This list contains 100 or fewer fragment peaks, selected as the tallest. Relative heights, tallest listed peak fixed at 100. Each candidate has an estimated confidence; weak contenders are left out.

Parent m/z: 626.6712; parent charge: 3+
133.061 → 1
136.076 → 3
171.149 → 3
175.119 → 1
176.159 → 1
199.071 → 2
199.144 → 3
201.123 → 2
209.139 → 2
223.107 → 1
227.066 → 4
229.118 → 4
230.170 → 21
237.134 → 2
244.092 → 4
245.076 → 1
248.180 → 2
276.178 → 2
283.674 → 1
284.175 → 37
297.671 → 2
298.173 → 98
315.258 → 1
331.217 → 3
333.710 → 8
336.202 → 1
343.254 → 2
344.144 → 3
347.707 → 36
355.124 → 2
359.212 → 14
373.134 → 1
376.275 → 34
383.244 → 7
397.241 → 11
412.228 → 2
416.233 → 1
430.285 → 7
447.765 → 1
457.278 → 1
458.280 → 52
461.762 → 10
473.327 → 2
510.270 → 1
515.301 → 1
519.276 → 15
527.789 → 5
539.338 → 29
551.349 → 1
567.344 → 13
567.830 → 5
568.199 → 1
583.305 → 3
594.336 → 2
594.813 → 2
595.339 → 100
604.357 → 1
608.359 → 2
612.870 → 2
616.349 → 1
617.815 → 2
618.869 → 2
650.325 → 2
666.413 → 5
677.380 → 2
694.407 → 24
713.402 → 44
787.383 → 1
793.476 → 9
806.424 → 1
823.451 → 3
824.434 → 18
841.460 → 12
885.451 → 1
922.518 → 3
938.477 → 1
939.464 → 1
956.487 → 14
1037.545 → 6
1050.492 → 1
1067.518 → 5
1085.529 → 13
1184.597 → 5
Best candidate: [+229.1629]-EVHVVEDQSSYK[+229.1629]
Conf.: firm, 99%
Lower-ranked matches: n/a
Modified residues: a TMT 6/10/11-plex tag on the N-terminus and a TMT 6/10/11-plex tag on K12
Chemical formula: C77[13C]8H134N18[15N]2O27
Calculated monoisotopic mass: 1876.9936 Da
Precursor mass error: -1.0 ppm
Matched intensity: 86%
Cleavages seen: 10 of 11
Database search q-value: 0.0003
Taxon: Drosophila melanogaster
Precursor neutral mass: 1876.992 Da
Order taken from the database: none
Peak labels: Imm-Y at 136.076, int VV-CO at 171.149, int VV at 199.144, int VE-CO at 201.123, int VH-CO at 209.139, int ED-H2O at 227.066, int VE at 229.118, whole tag at 230.170, int VH at 237.134, int DQ at 244.092, int ED at 245.076, b3²⁺ at 298.173, a1 at 331.217, int VHV at 336.202, int VED at 344.144, b4²⁺ at 347.707, int EDQ-H2O at 355.124, b1 at 359.212, int EDQ at 373.134, y1 at 376.275, b5²⁺ at 397.241, y5-H2O²⁺ at 412.228, a2 at 430.285, b2 at 458.280, b6²⁺ at 461.762, b7-H2O²⁺ at 510.270, b7²⁺ at 519.276, y2 at 539.338, a3 at 567.344, b8²⁺ at 583.305, b3 at 595.339, y3-H2O at 608.359, b9-H2O²⁺ at 617.815, a4 at 666.413, b4 at 694.407, y4 at 713.402, b5 at 793.476, y5-H2O at 823.451, y5-NH3 at 824.434, y5 at 841.460, b6 at 922.518, y6-H2O at 938.477, y6-NH3 at 939.464, y6 at 956.487, b7 at 1037.545, y7-H2O at 1067.518, y7 at 1085.529, y8 at 1184.597

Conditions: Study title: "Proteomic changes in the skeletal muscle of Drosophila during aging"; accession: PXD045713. Sample: Drosophila melanogaster. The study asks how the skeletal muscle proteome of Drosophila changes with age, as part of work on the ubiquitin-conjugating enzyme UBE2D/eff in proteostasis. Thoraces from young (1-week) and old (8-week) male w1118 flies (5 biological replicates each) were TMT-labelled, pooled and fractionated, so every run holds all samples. Sample conditions: run type: fraction series; strain: w1118; material: thorax (skeletal muscle), male; mixed conditions: age 1 week and 8 weeks; fraction: 3. For digestion, trypsin was used. Fragmentation: HCD; instrument: Orbitrap Fusion.